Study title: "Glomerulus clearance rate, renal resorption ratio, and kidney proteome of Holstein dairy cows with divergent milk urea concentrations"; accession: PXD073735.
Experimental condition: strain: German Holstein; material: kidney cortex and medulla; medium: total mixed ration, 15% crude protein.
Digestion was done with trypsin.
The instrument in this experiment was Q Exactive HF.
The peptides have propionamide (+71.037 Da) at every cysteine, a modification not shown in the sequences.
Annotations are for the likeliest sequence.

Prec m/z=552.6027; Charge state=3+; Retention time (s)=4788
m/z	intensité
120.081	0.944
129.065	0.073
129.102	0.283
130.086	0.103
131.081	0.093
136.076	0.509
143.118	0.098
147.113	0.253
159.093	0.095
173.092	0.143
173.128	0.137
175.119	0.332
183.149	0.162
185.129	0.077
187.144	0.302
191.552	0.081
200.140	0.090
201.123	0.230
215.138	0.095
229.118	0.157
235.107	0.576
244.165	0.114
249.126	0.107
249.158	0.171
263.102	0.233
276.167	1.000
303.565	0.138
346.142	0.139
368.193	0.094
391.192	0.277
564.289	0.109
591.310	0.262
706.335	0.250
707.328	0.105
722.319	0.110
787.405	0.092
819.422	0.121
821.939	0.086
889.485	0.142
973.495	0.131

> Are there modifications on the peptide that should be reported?
Yes, modified as follows: deamidation on N13.

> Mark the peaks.
120.081: imm(F), 173.092: int. TA, 173.128: int. SL-28, 175.119: y1, 201.123: int. SL, 229.118: int. LD, 235.107: a2, 263.102: b2, 276.167: y2, 346.142: b3-18, 391.192: y3, 591.310: y5, 706.335: y6, 722.319: b7-18, 819.422: y7, 973.495: y9

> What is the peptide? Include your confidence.
DFTATFGPLDSLN(deam)TR
Estimated confidence: 0.99

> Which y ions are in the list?
y1, y2, y3, y5, y6, y7 and y9.

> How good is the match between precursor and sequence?
Referenced to the computed m/z of 552.6019, the error is +1.5 ppm.